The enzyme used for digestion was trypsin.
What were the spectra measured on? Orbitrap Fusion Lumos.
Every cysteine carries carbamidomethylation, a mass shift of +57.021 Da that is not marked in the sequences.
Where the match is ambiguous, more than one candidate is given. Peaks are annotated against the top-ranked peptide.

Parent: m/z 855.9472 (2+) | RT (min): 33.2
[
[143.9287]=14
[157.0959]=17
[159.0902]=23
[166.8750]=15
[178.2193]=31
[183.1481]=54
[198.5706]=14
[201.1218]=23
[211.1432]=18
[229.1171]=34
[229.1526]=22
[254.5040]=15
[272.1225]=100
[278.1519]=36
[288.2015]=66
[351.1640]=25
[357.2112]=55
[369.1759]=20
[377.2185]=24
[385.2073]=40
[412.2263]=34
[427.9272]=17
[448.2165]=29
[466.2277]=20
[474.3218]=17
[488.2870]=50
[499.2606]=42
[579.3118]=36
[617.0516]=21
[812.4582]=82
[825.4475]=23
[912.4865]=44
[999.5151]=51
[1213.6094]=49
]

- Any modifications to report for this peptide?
  No, nothing to report.

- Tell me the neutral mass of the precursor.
  The expression (m/z − 1.00728) × 2 evaluates to 1709.880 Da.

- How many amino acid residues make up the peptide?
  Peptide length = 17 residues.

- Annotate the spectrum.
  {"b2": 157.10, "b3": 272.12, "a4": 357.21, "b4": 385.21, "y3": 412.23, "y4": 499.26, "y8": 825.45, "y9": 912.49, "y10": 999.52, "y12": 1213.61}

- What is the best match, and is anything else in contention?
  1. GVDLIDVSSGGLVSHQK (confidence 99%)

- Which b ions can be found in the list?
  b2, b3 and b4.